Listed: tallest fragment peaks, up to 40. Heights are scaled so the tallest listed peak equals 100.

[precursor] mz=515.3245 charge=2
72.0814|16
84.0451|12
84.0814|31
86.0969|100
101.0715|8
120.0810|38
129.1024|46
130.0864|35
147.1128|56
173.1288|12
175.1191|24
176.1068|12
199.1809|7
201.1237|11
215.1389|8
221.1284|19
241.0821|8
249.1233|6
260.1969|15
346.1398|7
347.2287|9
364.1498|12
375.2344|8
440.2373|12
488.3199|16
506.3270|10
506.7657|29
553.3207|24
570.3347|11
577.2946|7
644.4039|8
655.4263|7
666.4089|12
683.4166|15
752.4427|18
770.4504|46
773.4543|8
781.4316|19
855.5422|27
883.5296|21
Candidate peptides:
  NRVISLSIK - 98%
Elemental formula: C45H84N14O13 | Error: +0.2 ppm | Cleavages seen: 4 of 8 | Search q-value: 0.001 | Order not shown by the fragments: N1-S5
Peaks accounted for: 147.1128 -> y1, 260.1969 -> y2, 347.2287 -> y3, 570.3347 -> b5, 683.4166 -> b6, 770.4504 -> b7, 883.5296 -> b8, 129.1024 -> y1-H2O, 130.0864 -> y1-NH3, 752.4427 -> b7-H2O, 655.4263 -> a6, 855.5422 -> a8, 173.1288 -> int(IS-CO), 201.1237 -> int(IS), 72.0814 -> imm V, 84.0814 -> imm K-NH3, 86.0969 -> imm L/I

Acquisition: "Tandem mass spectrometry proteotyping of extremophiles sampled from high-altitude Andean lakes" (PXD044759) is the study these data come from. Environmental isolates cultivated from high-altitude Andean lakes were identified by tandem mass spectrometry proteotyping and compared with 16S rRNA gene sequencing. This dataset holds the shotgun proteome of isolate SS13, a potential new genus related to Chromatiaceae/Alteromonadaceae, searched against a Rheinheimera pan-proteome and its own genome-derived database. Sample conditions: organism: unclassified Chromatiaceae bacterium; strain: isolate SS13; material: cells. Proteins were subjected to digestion with trypsin. Tandem mass spectra were obtained on Q Exactive HF.